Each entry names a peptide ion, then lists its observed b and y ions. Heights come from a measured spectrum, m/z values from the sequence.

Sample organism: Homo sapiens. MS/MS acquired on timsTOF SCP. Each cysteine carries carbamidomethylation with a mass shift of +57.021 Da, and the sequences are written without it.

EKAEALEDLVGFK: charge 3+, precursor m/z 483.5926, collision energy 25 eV
329.182 580 b3
351.203 925 y3
450.271 688 y4
529.262 749 b5
549.787 999 b10++
807.425 540 y7
999.499 317 b9

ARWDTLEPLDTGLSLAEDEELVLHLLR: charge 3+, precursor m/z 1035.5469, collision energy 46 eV
538.346 555 y4
561.338 999 y9++
651.430 862 y5
750.498 450 y6
775.433 418 y13++
872.426 359 b7
954.525 646 y17++
1082.563 438 b9
1352.677 418 b24++

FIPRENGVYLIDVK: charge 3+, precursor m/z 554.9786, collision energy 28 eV
261.160 650 b2
361.208 397 y3
474.292 650 y4
587.376 561 y5
653.362 732 y11++
701.888 999 y12++
750.440 732 y6
758.430 602 y13++
814.421 404 b7

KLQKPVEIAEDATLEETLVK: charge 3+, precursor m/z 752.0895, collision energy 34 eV
370.245 822 b3
412.255 226 b7++
460.313 276 y4
468.797 861 b8++
498.340 999 b4
504.316 729 b9++
589.356 375 y5
624.322 822 y11++
626.351 811 b11++
661.869 392 b12++
712.393 916 b13++
718.398 508 y6
823.504 138 b7
831.482 331 y7
897.978 657 b16++
932.530 662 y8
1063.583 447 y19++
1118.594 348 y10
1247.637 61 y11
1251.694 304 b11
1318.674 232 y12

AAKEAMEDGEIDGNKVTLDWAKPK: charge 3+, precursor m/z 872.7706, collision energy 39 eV
244.166 492 y2
271.176 678 b3
400.219 778 b4
471.256 457 b5
602.297 464 b6
629.377 350 y5
678.885 999 y12++
731.339 271 b7
780.354 514 b15++
792.941 814 y14++
829.888 735 b16++
846.366 514 b8
857.462 906 y15++
880.412 792 b17++
958.536 642 y8
994.467 514 b19++
1008.008 699 y18++
1073.528 720 y19++
1109.046 706 y20++
1187.073 671 b22++

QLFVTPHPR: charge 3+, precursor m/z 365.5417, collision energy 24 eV
253.645 999 y4++
272.172 395 y2
409.231 395 y3
506.283 572 y4
607.331 291 y5
706.399 661 y6

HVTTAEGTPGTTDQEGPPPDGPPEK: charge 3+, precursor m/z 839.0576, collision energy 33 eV
373.208 229 y3
467.237 999 y9++
470.261 356 y4
495.748 424 y10++
526.754 527 b11++
527.282 178 y5
560.269 407 y11++
624.299 417 y12++
639.310 82 b6
642.309 253 y6
681.812 205 y13++
696.331 329 b7
698.821 260 b14++
732.336 260 y14++
739.362 298 y7
763.342 212 b15++
782.860 301 y15++
791.853 280 b16++
797.379 349 b8
836.415 253 y8
840.379 441 b17++
859.897 315 y17++
933.468 120 y9
951.453 195 b10
990.489 226 y10
1052.501 404 b11
1071.982 291 b22++
1119.532 246 y11
1120.509 127 b23++
1185.030 260 b24++

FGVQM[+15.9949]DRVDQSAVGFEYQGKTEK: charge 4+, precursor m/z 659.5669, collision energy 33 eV
304.166 621 b3
377.203 593 y3
427.224 441 y7++
432.224 563 b4
475.232 587 b8++
491.746 476 y8++
505.298 482 y4
532.745 604 b9++
562.320 999 y5
565.280 953 y9++
579.260 482 b5
593.791 848 y10++
596.774 709 b10++
640.290 627 b11++
643.325 796 y11++
675.809 534 b12++
690.378 593 y6
694.286 593 b6
722.359 482 y13++
753.854 389 b14++
786.389 139 y14++
853.441 261 y7
891.909 604 b16++
949.456 134 b8
982.484 476 y8
1064.483 261 b9
1102.518 424 y19++
1129.552 279 y9
1186.574 534 y10
1192.542 337 b10
1279.574 482 b11
1285.642 261 y11

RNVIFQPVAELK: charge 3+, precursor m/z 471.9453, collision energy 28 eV
370.220 999 b3
460.277 397 y4
466.266 390 y8++
483.304 758 b4
630.372 305 b5
634.362 439 b11++
656.398 567 y6

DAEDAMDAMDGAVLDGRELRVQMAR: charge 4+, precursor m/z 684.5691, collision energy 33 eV
316.114 412 b3
431.141 959 b4
437.258 999 y7++
502.178 479 b5
633.218 554 b6
748.245 405 b7

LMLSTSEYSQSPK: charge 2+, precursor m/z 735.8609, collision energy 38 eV
244.166 513 y2
245.132 602 b2
331.198 338 y3
358.216 550 b3
445.248 206 b4
459.256 386 y4
546.288 391 y5
546.296 137 b5
633.328 254 b6
709.352 999 y6
838.394 560 y7
925.426 211 y8
925.434 328 b8
1026.474 328 y9
1113.506 486 y10
1226.590 307 y11
1227.556 328 b11

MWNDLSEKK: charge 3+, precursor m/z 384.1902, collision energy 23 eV
275.208 213 y2
318.127 999 b2
491.282 876 y4
502.729 618 b8++
547.197 550 b4
660.281 988 b5
719.393 281 y6
833.436 719 y7

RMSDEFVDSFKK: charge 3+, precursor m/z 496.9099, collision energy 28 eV
275.208 307 y2
288.149 538 b2
362.205 573 y6++
375.181 230 b3
422.276 307 y3
435.740 530 y7++
490.208 427 b4
490.711 73 b8++
509.308 661 y4
557.774 35 y9++
619.250 941 b5
624.335 688 y5
723.404 999 y6
766.319 599 b6
865.387 196 b7
870.472 300 y7
1214.515 215 b10